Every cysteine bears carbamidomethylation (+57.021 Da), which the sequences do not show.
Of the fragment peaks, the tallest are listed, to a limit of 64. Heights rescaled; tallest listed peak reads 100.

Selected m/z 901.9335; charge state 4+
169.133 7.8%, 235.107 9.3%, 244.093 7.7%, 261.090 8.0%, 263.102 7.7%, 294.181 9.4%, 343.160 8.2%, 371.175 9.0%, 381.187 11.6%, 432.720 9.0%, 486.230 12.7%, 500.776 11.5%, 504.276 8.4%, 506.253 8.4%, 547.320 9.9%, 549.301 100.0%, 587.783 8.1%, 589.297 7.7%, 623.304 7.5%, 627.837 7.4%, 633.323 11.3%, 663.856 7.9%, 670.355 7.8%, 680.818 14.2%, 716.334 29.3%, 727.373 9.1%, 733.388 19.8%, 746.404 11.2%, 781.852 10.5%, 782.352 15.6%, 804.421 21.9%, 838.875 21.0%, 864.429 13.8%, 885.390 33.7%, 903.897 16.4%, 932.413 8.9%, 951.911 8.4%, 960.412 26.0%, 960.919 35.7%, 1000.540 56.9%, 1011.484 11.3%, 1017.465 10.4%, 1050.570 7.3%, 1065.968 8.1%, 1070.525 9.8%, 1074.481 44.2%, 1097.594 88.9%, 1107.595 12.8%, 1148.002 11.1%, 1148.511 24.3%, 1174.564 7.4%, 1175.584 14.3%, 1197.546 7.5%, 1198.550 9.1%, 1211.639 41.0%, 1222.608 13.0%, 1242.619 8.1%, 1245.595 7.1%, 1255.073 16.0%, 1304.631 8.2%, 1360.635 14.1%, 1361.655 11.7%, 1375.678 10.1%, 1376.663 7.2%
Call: VRDDALGHFYADAMNEGGIDFVNPPVAGELATSR - very high
PTMs: none
Molecular formula: C157H238N44O52S
Precursor error: -0.1 ppm
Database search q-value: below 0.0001
Taxon: Ruegeria pomeroyi
Fragment annotation: 547.320 y5+, 733.388 y7+, 804.421 y8+, 1000.540 y10+, 500.776 y10++, 1097.594 y11+, 549.301 y11++, 1211.639 y12+, 486.230 b4+, 670.355 b6+, 727.373 b7+, 864.429 b8+, 432.720 b8++, 506.253 b9++, 1174.564 b10+, 587.783 b10++, 1245.595 b11+, 623.304 b11++, 1360.635 b12+, 680.818 b12++, 716.334 b13++, 781.852 b14++, 838.875 b15++, 960.412 b18++, 1074.481 b20++, 1148.002 b21++, 1197.546 b22++, 235.107 b4-NH3++, 951.911 b18-NH3++, 1065.968 b20-NH3++, 244.093 int(NE), 263.102 int(DF), 294.181 int(PPV), 343.160 int(GGID), 782.352 b14++ 13C, 960.919 b18++ 13C, 1148.511 b21++ 13C
Probably co-isolated: MEAGRPPLVVGFAAETNDVIENATAK, charge 3, m/z 900.79; its peaks: 261.090 b2+, 504.276 y5+, 633.323 y6+, 746.404 y7+, 1050.570 b10+, 1107.595 b11+, 1175.584 y11+, 1304.631 y12+, 1375.678 y13+

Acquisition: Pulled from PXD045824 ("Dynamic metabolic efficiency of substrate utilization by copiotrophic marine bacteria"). Organisms in this study: Alteromonas macleodii and Ruegeria pomeroyi DSS-3. Experimental condition: strain: DSS-3; material: cells; medium: acetate. Digested with trypsin. The mass spectrometer used for acquisition was Orbitrap Fusion.